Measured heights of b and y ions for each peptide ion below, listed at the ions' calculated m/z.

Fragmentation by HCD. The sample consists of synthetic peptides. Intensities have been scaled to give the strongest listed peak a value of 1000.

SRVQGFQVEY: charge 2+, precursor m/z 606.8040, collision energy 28
  803.416;1000 = b7
  902.484;881 = b8
  1031.527;556 = b9
  182.081;395 = y1
  675.357;345 = b6
  402.212;322 = b7 2+
  451.746;206 = b8 2+
  471.267;176 = b4
  311.124;113 = y2
  338.182;97 = b6 2+
  528.289;87 = b5
  516.267;55 = b9 2+
  410.192;45 = y3
  343.209;39 = b3
  244.140;32 = b2
  538.251;15 = y4
  264.648;6 = b5 2+

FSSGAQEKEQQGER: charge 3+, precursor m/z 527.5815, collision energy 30
  673.818;1000 = y12 2+
  717.334;684 = y13 2+
  630.302;232 = y11 2+
  235.108;157 = b2
  566.273;96 = y9 2+
  601.792;94 = y10 2+
  489.242;88 = y4
  617.300;87 = y5
  746.343;82 = y6
  361.183;59 = y3
  1003.480;51 = y8

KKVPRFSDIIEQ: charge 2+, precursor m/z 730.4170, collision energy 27
  657.382;1000 = b11 2+
  147.076;496 = y1
  592.861;464 = b10 2+
  1184.715;368 = b10
  1104.568;258 = y9
  356.266;212 = b3
  276.119;202 = y2
  1313.758;179 = b11
  1071.631;172 = b9
  536.319;158 = b9 2+
  958.547;141 = b8
  1203.637;136 = y10
  257.197;88 = b2
  666.370;81 = y11 2+
  479.777;73 = b8 2+
  389.203;67 = y3
  1331.732;26 = y11

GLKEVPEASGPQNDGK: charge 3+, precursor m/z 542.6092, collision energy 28
  658.315;1000 = y6
  527.319;975 = b5
  329.661;926 = y6 2+
  715.337;816 = y7
  802.369;720 = y8
  358.172;611 = y7 2+
  753.414;591 = b7
  401.688;498 = y8 2+
  550.254;478 = y11 2+
  412.729;397 = b8 2+
  824.451;394 = b8
  433.204;331 = y4
  873.406;323 = y9
  312.689;322 = b6 2+
  377.211;249 = b7 2+
  204.134;231 = y2
  147.113;167 = y1
  561.263;144 = y5
  456.245;136 = b9 2+
  654.333;130 = b13 2+
  437.207;109 = y9 2+
  171.113;88 = b2
  484.756;87 = b10 2+
  968.505;84 = b10
  911.483;82 = b9
  319.161;80 = y3
  428.250;74 = b4
  1002.449;53 = y10
  624.372;47 = b6

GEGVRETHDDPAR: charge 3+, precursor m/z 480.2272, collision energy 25
  548.736;1000 = b10 2+
  343.209;828 = y3
  626.805;615 = y11 2+
  573.263;439 = y5
  406.188;401 = y7 2+
  491.223;245 = b9 2+
  433.709;237 = b8 2+
  628.305;216 = b6
  458.236;196 = y4
  187.071;169 = b2
  355.664;137 = y6 2+
  729.353;77 = b7
  175.119;46 = y1

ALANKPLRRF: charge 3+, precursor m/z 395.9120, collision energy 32
  501.304;1000 = y8 2+
  557.846;184 = y9 2+
  465.785;169 = y7 2+
  185.128;68 = b2
  408.764;48 = y6 2+
  344.716;29 = y5 2+
  688.425;29 = y5
  322.187;9 = y2
  166.086;5 = y1

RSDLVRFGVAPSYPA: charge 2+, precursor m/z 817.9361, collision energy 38
  187.108;1000 = y2
  359.167;585 = b3
  1276.705;249 = y12
  643.354;204 = b12 2+
  350.171;186 = y3
  724.886;146 = b13 2+
  551.312;127 = b10 2+
  773.412;110 = b14 2+
  1478.764;75 = y14
  515.793;74 = b9 2+
  534.256;71 = y5
  466.259;55 = b8 2+
  1064.552;54 = y10
  571.320;54 = b5
  244.140;54 = b2
  1163.621;53 = y11
  472.251;53 = b4
  599.838;37 = b11 2+